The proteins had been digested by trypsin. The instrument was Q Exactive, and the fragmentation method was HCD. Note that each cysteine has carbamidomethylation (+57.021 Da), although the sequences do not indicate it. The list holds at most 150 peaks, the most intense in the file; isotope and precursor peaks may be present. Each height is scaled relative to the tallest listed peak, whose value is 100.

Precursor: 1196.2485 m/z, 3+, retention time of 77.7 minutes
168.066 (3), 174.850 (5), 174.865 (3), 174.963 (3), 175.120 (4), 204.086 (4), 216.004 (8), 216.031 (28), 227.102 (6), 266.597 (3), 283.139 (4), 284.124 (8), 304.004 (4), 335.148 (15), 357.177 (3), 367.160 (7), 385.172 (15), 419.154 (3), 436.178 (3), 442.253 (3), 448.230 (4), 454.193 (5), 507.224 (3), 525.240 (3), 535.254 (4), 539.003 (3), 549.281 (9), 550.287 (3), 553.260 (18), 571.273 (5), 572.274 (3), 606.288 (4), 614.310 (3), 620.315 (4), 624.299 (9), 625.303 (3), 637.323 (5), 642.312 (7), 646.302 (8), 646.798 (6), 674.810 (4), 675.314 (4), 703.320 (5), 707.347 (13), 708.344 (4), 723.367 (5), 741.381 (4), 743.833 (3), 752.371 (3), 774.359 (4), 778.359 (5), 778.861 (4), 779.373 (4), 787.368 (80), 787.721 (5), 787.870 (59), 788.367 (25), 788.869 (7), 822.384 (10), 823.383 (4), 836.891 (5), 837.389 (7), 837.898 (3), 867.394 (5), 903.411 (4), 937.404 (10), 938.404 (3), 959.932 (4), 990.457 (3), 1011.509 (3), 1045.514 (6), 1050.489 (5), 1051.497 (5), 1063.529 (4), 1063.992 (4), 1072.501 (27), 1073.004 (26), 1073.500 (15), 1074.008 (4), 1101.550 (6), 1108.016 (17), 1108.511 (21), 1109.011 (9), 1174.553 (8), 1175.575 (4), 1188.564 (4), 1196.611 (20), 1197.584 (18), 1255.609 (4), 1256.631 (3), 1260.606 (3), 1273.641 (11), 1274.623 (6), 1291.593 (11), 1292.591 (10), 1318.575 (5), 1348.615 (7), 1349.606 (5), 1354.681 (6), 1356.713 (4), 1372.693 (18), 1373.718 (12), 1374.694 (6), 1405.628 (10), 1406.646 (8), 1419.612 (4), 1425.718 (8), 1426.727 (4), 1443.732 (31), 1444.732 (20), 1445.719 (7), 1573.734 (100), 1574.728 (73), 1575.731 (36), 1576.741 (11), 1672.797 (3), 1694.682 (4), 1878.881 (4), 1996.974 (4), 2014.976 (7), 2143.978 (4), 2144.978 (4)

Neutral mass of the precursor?
3585.724 Da, which is the difference m/z − 1.00728 multiplied by 3.

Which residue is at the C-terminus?
Arginine, written R.

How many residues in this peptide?
It contains 38 residues.

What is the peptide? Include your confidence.
  LASPSGSTSSGLEVVAPEGTSVPAGGPGSLDDSATICR | 99%

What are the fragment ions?
y1 (175.120) | y2 (335.148) | y3 (448.230) | y4 (549.281) | y5 (620.315) | y6 (707.347) | y7 (822.384) | y8 (937.404) | y9 (1050.489) | y12 (1291.593) | y12(2+) (646.302) | y13 (1348.615) | y13(2+) (674.810) | y14 (1405.628) | y14(2+) (703.320) | y16 (1573.734) | y16(2+) (787.368) | y17 (1672.797) | y17(2+) (836.891) | y22 (2143.978) | y22(2+) (1072.501) | y23(2+) (1108.016) | b12 (1045.514) | b13 (1174.553) | b14 (1273.641) | b15 (1372.693) | b16 (1443.732) | y16-H2O(2+) (778.359) | y22-NH3(2+) (1063.992) | b14-H2O (1255.609) | b15-H2O (1354.681) | b16-H2O (1425.718) | int. PE (227.102) | int. PAGG (283.139) | int. PEG (284.124) | int. PEGT (385.172) | int. PEGTSV (571.273) | y4 13C (550.287) | int. PEGTSV 13C (572.274) | y12(2+) 13C (646.798) | y13(2+) 13C (675.314) | y16-H2O(2+) 13C (778.861) | y16(2+) 13C (787.870) | y16(2+) 13C2 (788.367) | y16(2+) 13C3 (788.869) | y7 13C (823.383) | y17(2+) 13C (837.389) | y17(2+) 13C2 (837.898) | y8 13C (938.404) | y9 13C (1051.497) | y22(2+) 13C (1073.004) | y22(2+) 13C2 (1073.500) | y22(2+) 13C3 (1074.008) | y23(2+) 13C (1108.511) | y23(2+) 13C2 (1109.011) | y12 13C (1292.591) | b16-H2O 13C (1426.727) | b16 13C (1444.732) | y16 13C (1574.728) | y16 13C2 (1575.731) | y16 13C3 (1576.741) | y22 13C (2144.978)

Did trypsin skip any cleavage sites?
No site was missed.

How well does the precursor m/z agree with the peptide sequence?
The m/z should be 1196.2441 in theory, so the error is +3.7 ppm.

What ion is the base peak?
m/z: 1573.734 | Ion: y16 | Description: the last 16 residues (PAGGPGSLDDSATICR), charge 1+

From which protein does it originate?
Transcription intermediary factor 1-beta (TRIM28, E1BJG5), residues 595 to 632.